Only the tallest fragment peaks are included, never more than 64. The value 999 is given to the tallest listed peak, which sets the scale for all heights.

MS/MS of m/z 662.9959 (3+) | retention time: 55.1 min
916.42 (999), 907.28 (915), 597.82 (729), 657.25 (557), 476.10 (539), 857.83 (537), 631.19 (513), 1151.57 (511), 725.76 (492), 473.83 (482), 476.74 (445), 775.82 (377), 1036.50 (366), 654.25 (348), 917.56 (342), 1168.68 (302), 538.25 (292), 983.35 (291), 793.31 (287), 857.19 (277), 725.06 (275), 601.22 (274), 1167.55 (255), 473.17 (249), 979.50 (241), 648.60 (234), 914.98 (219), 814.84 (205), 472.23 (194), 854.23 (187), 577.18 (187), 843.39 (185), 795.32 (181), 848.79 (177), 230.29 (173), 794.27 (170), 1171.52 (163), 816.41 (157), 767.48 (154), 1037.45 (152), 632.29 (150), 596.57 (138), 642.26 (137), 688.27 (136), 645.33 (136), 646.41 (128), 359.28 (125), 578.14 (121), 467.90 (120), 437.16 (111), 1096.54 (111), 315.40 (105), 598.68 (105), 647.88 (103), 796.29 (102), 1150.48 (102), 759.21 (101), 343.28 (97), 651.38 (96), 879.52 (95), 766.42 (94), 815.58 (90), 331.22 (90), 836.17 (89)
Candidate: (tmt)-EFASEQDRQETYVR
Conf.: 0.99
Competing matches: none
Mods: a TMT 6/10/11-plex tag on the N-terminus | Elemental formula: C82[13C]4H132N23[15N]O30 | Cleavages seen: 9 of 13 | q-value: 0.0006 | Source protein: HECT E3 ubiquitin ligase (PAPYR_11101, A0ABQ8U8Q8) | Location: 3016-3029 | Protein's organism: Paratrimastix pyriformis | Precursor neutral mass: 1985.966 Da | Order taken from the database: F2-A3, S4-E5, Q6-D7, Q9-E10
Fragment assignments: [(331.22, "a1"), (359.28, "b1"), (437.16, "y3"), (476.10, "y7++"), (538.25, "y4"), (577.18, "b3"), (597.82, "y9++"), (657.25, "parent-H2O+++"), (725.76, "b10++"), (775.82, "b11++"), (793.31, "b5"), (794.27, "b5 isotope"), (795.32, "y6"), (796.29, "y6 isotope"), (814.84, "y13++"), (857.83, "b12++"), (907.28, "b13++"), (1036.50, "b7"), (1037.45, "b7 isotope")]

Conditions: Taxon: Paratrimastix pyriformis. Recorded for this sample: material: cells; tmt channels: differential centrifugation subcellular fractions (LOPIT). The proteins had been digested by trypsin. Run on Orbitrap Fusion, fragmented with CID. The fragment scans are low resolution (about ±0.5 m/z).